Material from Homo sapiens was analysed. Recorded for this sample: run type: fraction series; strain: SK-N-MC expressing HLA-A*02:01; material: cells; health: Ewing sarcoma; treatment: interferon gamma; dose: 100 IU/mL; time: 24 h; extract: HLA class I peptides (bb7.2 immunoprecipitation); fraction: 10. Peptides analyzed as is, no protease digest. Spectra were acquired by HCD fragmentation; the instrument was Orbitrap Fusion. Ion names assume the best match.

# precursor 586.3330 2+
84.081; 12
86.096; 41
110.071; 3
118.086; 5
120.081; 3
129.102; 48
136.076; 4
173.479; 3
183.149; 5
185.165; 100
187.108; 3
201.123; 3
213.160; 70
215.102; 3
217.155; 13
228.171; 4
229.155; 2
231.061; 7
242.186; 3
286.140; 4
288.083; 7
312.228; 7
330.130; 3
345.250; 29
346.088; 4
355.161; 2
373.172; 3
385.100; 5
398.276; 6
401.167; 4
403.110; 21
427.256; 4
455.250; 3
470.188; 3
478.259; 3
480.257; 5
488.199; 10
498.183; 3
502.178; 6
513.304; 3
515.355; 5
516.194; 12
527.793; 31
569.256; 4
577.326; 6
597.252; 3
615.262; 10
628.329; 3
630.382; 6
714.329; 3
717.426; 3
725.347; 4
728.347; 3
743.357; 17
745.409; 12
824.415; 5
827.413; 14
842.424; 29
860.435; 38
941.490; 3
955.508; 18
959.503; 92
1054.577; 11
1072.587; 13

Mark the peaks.
- 118.086: y1 +V
- 217.155: y2 +V
- 345.250: y3 +K
- 515.355: y5 +GI
- 630.382: y6 +D
- 745.409: y7 +D
- 860.435: y8 +D
- 959.503: y9 +V
- 480.257: y9(2+)
- 1072.587: y10 +L
- 213.160: b2 +VL
- 312.228: b3 +V
- 427.256: b4 +D
- 714.329: b7 +DDG
- 827.413: b8 +I
- 955.508: b9 +K
- 478.259: b9(2+)
- 1054.577: b10 +V
- 527.793: b10(2+)
- 842.424: y8-H2O
- 941.490: y9-H2O
- 185.165: a2
- 577.326: precursor-H2O(2+)
- 187.108: internal VD-CO
- 215.102: internal VD
- 228.171: internal KV
- 231.061: internal DD
- 242.186: internal IK
- 286.140: internal DGI
- 288.083: internal DDG
- 330.130: internal VDD
- 346.088: internal DDD
- 398.276: internal GIKV
- 401.167: internal DDGI
- 403.110: internal DDDG
- 84.081: K-NH3 immonium
- 86.096: L/I immonium

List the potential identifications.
{"VLVDDDGIKVV": "very high"}